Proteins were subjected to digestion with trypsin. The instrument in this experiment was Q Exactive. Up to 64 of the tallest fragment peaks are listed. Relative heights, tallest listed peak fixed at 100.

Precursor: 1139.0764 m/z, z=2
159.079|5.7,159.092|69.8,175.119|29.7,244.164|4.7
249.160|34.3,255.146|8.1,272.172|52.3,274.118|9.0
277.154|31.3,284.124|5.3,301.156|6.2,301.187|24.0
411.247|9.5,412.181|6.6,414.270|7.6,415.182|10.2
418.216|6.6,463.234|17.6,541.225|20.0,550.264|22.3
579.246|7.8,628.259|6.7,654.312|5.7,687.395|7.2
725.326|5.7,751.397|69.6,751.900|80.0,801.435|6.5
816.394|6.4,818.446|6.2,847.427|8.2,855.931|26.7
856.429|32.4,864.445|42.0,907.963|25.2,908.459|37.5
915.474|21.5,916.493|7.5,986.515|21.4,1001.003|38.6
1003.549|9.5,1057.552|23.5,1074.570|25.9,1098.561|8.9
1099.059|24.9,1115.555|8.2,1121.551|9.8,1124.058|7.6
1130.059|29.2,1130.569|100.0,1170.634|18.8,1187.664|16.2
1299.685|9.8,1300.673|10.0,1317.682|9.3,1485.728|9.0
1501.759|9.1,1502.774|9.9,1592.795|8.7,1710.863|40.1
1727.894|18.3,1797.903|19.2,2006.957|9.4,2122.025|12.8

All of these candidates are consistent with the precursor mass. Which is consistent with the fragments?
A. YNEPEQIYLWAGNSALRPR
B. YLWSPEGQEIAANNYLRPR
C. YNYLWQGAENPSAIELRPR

Candidate B. Matched b and y ion counts: 3 for A, 14 for B and 3 for C.

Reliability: 99%
Peak annotations: {"1130.569": "precursor-NH3 2+", "751.900": "y13 2+ M+1", "159.092": "imm. W", "751.397": "y13 2+", "272.172": "y2", "864.445": "y15 2+", "1710.863": "y15-NH3", "1001.003": "y17 2+", "908.459": "y16 2+ M+1", "249.160": "a2", "856.429": "y15-NH3 2+ M+1", "277.154": "b2", "175.119": "y1", "1130.059": "precursor-H2O 2+", "855.931": "y15-NH3 2+", "1074.570": "y9", "907.963": "y16 2+", "1057.552": "y18 2+", "550.264": "b4", "915.474": "y7-NH3", "986.515": "y8-NH3", "541.225": "PEGQE internal", "1797.903": "y16-NH3", "1170.634": "y10-NH3", "1727.894": "y15", "463.234": "b3", "1187.664": "y10", "1299.685": "y11-NH3", "1003.549": "y8", "411.247": "y3-NH3", "274.118": "WS internal", "255.146": "y2-NH3", "687.395": "y5-NH3", "412.181": "PEGQ internal", "801.435": "y6-NH3", "654.312": "PEGQEI internal", "284.124": "PEG internal"}